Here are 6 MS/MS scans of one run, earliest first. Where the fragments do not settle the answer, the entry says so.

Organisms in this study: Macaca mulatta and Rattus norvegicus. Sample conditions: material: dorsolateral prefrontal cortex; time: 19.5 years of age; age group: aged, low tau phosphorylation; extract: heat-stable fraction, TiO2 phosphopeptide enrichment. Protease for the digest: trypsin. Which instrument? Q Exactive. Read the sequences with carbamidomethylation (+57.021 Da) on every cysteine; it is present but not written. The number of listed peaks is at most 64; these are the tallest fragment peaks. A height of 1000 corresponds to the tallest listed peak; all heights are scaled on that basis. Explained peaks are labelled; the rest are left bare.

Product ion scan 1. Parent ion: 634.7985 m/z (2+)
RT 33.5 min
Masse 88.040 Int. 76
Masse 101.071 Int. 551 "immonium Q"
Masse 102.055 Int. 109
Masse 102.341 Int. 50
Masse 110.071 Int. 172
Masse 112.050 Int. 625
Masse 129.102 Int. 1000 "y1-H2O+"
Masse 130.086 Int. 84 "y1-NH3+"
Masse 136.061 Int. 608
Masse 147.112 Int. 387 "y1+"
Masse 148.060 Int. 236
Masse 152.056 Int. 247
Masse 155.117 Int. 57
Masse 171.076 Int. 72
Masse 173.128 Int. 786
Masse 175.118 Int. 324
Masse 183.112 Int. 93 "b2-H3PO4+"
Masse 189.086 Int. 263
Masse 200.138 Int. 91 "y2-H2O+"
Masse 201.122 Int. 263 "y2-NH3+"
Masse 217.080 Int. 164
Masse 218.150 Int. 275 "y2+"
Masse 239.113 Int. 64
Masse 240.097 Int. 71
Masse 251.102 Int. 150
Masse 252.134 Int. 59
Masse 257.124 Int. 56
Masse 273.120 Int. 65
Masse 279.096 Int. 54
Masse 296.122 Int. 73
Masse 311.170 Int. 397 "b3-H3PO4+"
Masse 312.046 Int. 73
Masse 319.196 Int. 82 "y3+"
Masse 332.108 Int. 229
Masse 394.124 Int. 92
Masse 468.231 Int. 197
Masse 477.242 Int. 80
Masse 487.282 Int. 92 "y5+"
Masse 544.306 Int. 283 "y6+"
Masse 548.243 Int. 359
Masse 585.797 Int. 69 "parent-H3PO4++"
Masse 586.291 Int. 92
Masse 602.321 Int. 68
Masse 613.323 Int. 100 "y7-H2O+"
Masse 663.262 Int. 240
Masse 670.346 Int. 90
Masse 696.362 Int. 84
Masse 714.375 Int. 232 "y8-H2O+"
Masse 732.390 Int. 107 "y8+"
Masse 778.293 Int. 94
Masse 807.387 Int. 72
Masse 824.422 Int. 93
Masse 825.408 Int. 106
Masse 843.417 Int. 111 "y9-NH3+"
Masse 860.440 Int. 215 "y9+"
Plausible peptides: {"S(+79.97)LQQTSGPATAK": "95%"}
Intensity explained: 41%
Probably mixed in: SEDYDAGGSQDDDGSNDR/3 at m/z 634.90, with y1+ 175.118, b2+ 217.080, b3+ 332.108, y5+ 548.243, y6+ 663.262, y7+ 778.293

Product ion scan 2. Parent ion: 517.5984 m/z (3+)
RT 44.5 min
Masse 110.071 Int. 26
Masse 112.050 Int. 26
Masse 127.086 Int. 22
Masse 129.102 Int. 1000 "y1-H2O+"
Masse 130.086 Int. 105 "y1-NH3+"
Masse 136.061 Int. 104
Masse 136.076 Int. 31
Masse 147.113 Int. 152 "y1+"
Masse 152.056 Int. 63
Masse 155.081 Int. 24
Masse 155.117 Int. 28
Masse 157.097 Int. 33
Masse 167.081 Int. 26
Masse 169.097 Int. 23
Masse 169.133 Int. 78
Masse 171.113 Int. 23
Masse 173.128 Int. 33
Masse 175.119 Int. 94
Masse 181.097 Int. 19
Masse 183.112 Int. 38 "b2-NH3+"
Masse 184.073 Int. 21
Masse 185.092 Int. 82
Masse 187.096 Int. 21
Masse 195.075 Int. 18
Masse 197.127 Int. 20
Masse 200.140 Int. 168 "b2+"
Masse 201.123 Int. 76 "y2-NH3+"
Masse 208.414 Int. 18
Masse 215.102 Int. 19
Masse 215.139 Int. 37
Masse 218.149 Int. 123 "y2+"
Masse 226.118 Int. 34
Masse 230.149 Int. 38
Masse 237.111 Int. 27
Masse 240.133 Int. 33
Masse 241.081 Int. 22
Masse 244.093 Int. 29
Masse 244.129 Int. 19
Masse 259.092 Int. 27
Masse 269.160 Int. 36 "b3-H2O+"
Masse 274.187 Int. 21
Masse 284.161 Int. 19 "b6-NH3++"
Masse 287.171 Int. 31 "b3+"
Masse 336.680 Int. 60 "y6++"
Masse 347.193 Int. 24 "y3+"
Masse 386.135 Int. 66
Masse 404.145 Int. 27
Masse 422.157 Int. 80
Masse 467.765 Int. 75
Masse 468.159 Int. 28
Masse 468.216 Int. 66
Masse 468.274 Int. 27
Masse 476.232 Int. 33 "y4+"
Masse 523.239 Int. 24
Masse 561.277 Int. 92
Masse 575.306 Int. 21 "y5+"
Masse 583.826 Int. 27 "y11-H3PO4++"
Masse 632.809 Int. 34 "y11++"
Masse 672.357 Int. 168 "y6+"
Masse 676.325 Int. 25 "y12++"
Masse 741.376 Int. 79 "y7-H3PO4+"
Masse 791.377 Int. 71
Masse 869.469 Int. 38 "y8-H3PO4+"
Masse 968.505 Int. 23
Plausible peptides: {"AKSPVTKS(+79.97)PVEEAK": "95%"}
Intensity explained: 57%

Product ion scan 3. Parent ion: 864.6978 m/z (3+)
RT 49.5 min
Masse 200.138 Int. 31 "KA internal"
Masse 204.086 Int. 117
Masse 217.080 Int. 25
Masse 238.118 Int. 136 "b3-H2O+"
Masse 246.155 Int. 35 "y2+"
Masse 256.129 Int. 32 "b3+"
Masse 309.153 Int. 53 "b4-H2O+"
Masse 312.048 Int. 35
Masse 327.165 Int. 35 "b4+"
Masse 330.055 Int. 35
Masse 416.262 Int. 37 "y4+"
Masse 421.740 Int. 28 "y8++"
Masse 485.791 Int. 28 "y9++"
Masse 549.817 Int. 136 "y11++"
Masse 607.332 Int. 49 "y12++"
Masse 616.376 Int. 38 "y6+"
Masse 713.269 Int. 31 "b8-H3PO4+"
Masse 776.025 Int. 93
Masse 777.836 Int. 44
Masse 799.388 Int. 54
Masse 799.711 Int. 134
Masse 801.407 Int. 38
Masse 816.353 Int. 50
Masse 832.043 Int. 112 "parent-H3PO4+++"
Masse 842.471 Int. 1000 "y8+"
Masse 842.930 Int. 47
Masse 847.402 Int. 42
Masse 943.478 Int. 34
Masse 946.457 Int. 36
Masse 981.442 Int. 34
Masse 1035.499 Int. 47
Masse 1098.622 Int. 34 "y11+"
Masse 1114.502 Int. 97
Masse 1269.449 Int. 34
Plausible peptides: {"APSAS(+79.97)DSDS(+79.97)KADSDGAKPETVAVAR": "25%", "APSAS(+79.97)DSDSKADS(+79.97)DGAKPETVAVAR": "20%", "APSASDS(+79.97)DS(+79.97)KADSDGAKPETVAVAR": "15%", "APSASDS(+79.97)DSKADS(+79.97)DGAKPETVAVAR": "10%"}

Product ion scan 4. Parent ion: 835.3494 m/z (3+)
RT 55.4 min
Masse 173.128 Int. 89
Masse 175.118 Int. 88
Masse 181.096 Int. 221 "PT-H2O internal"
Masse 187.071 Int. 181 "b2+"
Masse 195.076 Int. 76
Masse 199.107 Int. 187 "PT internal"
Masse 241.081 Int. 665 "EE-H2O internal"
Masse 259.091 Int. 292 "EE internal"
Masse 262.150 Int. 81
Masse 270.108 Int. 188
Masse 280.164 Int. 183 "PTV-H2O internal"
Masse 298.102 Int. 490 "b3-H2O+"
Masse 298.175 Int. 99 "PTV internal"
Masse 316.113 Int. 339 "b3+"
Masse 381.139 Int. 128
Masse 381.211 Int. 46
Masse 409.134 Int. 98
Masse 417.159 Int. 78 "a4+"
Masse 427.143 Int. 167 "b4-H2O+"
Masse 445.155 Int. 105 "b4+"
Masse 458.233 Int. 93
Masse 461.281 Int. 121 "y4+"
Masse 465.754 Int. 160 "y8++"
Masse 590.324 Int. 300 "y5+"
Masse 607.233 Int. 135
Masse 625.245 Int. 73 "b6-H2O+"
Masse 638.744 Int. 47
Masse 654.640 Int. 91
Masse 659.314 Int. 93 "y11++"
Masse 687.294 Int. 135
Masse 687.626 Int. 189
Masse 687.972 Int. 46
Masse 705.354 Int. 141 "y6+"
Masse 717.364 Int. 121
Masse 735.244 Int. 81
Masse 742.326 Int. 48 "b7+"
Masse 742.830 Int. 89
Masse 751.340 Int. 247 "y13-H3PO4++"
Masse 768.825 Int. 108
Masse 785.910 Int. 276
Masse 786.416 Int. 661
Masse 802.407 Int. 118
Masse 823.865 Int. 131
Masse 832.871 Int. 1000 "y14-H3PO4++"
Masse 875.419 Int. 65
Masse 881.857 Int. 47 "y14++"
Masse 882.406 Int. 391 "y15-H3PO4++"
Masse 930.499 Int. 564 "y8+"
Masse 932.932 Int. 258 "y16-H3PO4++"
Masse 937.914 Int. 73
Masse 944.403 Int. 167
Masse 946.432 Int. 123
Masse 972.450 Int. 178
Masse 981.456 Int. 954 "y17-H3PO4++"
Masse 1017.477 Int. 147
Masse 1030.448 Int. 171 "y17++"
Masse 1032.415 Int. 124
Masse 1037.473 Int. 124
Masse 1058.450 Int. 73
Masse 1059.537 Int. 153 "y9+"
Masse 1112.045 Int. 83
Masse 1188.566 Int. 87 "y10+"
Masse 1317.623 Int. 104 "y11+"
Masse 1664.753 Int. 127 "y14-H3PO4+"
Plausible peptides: {"EGEEPTVYS(+79.97)DEEEPKDESARK": "99%"}
Intensity explained: 65%
Protein match: Membrane-associated progesterone receptor component 1 (PGRMC1, H9ESH1)

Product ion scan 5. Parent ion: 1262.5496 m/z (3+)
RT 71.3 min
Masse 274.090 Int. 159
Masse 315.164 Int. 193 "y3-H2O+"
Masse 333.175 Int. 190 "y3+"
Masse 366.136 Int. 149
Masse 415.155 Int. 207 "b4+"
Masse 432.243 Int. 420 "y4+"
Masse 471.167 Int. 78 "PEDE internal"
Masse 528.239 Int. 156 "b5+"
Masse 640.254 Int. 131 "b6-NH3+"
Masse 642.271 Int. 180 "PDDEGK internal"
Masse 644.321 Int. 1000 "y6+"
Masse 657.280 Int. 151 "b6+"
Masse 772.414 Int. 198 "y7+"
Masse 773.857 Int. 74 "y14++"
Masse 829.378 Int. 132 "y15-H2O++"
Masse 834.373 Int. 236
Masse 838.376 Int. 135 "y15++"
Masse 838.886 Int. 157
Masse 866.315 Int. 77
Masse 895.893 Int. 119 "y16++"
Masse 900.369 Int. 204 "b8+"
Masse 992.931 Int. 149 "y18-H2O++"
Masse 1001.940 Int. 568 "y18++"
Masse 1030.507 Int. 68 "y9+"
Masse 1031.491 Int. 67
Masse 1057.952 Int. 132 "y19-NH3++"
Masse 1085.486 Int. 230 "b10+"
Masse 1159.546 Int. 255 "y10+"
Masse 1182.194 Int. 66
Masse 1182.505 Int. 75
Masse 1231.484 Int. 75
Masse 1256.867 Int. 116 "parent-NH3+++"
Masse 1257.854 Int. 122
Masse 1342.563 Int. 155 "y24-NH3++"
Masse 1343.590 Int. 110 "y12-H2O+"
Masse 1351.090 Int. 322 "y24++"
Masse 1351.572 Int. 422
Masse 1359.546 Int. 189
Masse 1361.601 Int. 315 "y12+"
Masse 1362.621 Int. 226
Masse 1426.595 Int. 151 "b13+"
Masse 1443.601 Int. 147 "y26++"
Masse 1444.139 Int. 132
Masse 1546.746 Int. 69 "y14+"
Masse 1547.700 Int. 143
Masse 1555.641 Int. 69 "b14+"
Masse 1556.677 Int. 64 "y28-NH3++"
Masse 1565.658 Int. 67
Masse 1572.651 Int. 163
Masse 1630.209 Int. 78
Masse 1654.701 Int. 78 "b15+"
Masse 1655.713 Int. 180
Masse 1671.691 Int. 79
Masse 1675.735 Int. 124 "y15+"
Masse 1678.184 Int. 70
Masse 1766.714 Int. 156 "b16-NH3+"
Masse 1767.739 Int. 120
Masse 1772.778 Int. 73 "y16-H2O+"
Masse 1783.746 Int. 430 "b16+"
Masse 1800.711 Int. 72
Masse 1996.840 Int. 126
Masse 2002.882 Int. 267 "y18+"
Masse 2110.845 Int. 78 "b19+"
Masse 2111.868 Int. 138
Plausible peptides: {"NEGNLENEGKPEDEVEPDDEGKSDEEEKPDVEGK": "99%"}
Intensity explained: 69%

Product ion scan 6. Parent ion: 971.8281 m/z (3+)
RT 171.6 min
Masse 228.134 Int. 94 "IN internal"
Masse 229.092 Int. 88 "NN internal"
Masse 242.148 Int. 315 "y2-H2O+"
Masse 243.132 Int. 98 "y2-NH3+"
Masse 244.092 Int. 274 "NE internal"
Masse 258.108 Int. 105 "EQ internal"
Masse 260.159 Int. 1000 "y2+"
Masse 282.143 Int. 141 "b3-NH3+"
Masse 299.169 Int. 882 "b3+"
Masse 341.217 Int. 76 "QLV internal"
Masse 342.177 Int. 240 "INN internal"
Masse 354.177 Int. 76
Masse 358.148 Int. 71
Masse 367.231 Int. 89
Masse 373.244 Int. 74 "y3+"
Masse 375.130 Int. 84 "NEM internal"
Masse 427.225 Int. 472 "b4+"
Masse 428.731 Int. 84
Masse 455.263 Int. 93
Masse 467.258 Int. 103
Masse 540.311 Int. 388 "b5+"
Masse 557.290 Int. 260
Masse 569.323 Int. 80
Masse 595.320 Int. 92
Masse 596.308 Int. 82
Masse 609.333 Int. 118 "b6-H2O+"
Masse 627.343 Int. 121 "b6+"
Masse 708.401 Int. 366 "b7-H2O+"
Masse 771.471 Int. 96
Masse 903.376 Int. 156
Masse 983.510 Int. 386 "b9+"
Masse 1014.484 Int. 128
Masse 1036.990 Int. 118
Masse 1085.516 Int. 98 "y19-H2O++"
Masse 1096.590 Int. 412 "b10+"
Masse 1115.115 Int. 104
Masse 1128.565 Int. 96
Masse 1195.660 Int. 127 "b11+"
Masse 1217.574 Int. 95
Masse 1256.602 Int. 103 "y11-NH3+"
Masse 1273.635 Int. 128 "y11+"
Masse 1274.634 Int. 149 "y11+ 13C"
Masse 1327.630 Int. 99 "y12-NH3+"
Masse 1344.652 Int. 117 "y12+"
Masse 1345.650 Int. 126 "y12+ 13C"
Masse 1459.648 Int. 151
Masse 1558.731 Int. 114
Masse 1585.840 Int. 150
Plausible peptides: {"NAIQLSVEQLVNEMASDDNKINNLLQ": "90%"}
Intensity explained: 75%